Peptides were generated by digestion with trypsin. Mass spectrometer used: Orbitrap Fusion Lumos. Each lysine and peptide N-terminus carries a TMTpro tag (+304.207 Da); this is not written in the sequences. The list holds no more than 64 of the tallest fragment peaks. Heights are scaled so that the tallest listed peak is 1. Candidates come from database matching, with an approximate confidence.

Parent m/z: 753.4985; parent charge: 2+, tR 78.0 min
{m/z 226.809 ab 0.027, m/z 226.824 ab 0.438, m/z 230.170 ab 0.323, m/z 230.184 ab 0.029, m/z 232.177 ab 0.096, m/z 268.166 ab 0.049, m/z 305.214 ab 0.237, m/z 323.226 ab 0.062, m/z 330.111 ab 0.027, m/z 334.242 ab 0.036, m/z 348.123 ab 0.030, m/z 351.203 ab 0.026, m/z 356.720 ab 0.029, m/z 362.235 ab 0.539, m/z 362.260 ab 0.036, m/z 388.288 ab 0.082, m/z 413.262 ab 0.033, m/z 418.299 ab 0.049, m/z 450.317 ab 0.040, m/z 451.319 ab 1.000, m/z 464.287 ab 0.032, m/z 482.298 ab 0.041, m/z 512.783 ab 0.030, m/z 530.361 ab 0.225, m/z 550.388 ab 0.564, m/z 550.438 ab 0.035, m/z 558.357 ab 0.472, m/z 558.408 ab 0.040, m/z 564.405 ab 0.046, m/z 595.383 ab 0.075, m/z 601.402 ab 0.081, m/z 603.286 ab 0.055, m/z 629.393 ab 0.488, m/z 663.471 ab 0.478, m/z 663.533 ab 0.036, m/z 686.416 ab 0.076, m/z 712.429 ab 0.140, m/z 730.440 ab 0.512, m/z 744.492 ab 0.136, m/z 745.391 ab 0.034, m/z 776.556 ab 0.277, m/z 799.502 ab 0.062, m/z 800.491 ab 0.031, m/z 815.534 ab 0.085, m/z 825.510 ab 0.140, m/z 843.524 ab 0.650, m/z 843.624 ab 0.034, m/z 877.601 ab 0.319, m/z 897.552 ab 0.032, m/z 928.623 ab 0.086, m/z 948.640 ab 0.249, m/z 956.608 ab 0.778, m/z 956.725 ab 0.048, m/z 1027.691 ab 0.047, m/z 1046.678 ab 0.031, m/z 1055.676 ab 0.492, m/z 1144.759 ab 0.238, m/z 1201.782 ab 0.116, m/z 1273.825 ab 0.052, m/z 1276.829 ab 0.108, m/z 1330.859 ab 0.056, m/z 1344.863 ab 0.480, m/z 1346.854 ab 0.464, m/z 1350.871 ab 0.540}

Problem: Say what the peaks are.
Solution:
- 451.319: y1 +K
- 550.388: y2 +V
- 663.471: y3 +L
- 776.556: y4 +L
- 877.601: y5 +T
- 948.640: y6 +A
- 1144.759: y8 +PV
- 362.235: b1 +G
- 558.357: b3 +PV
- 629.393: b4 +A
- 730.440: b5 +T
- 843.524: b6 +L
- 956.608: b7 +L
- 1055.676: b8 +V
- 712.429: b5-18
- 825.510: b6-18
- 334.242: a1
- 530.361: a3
- 601.402: a4
- 815.534: a6
- 744.492: prec-18(2+)
- 268.166: int(PVA)
- 482.298: int(PVATL)
- 595.383: int(PVATLL)
- 305.214: whole tag

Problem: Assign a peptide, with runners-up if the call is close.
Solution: GPVATLLVK (firm, 99%)

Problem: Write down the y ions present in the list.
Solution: y1, y2, y3, y4, y5, y6 and y8.

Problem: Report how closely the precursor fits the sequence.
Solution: The theoretical m/z is 753.4992, which gives an error of -0.9 ppm.

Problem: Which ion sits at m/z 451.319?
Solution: m/z 451.319 is assigned as y1, that is, the last residue (K), charge 1+.